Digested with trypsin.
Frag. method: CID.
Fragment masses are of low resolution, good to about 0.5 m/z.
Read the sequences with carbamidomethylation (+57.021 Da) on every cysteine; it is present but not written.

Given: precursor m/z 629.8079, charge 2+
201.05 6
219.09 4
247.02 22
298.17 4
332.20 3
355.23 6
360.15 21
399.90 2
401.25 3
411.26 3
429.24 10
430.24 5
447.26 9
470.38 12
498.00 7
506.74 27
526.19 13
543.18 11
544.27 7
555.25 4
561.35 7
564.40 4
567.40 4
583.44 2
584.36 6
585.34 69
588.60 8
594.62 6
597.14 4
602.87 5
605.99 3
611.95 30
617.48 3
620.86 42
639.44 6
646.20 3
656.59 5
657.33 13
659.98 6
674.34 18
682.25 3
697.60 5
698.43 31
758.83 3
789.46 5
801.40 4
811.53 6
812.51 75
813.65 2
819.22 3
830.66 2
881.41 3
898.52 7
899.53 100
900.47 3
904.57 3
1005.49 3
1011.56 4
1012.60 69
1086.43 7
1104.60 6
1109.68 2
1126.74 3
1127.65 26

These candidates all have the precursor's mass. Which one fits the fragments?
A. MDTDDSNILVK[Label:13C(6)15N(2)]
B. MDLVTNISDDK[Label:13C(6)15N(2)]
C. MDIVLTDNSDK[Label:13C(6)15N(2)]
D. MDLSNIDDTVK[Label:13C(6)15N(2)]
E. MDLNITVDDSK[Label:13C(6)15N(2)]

The answer is MDLSNIDDTVK[Label:13C(6)15N(2)], option D. Looking at matched b and y ions, we get 9 for A, 10 for B, 8 for C, 19 for D and 8 for E.

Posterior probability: 0.99
Fragment ions:
y3+	355.23
y4+	470.38
y5+	585.34
y6+	698.43
y7+	812.51
y8+	899.53
y9+	1012.60
y9++	506.74
y10+	1127.65
y10++	564.40
b2+	247.02
b3+	360.15
b4+	447.26
b5+	561.35
b6+	674.34
b7+	789.46
b8+	904.57
b9+	1005.49
b10+	1104.60
y5-H2O+	567.40
y8-H2O+	881.41
y10-H2O+	1109.68
b4-H2O+	429.24
b5-H2O+	543.18
b6-NH3+	657.33
a2+	219.09
a3+	332.20
precursor-H2O++	620.86
y7+ isotope	813.65
y8+ isotope	900.47